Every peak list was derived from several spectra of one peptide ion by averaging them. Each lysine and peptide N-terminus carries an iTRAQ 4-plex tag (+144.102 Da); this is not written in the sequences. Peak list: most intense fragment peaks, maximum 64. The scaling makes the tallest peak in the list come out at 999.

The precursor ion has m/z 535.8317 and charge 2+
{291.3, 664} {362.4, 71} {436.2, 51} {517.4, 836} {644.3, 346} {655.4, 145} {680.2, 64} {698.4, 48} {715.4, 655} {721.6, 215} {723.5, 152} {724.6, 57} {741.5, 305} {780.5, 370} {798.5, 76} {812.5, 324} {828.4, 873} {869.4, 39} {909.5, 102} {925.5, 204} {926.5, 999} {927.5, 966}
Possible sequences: {"NASHLLK": "98%"}
Modified residues: only the fixed ones; Chemical formula: C42[13C]6H83N13[15N]2O12; Theoretical neutral mass: 1069.6488 Da; Intensity explained: 37%; Bonds covered: 4 of 6; Organism: Arabidopsis thaliana; Order not shown by the fragments: S3-H4
Ions assigned:
y1: 291.3
y5-H2O++: 362.4
y3: 517.4
y5-H2O: 723.5
y5-H2O iso1: 724.6
y5: 741.5
b6: 780.5
y6: 812.5

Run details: The sample originates from Arabidopsis thaliana. The technique used to fragment the peptides was CID. Fragment masses are of low resolution, good to about 0.5 m/z.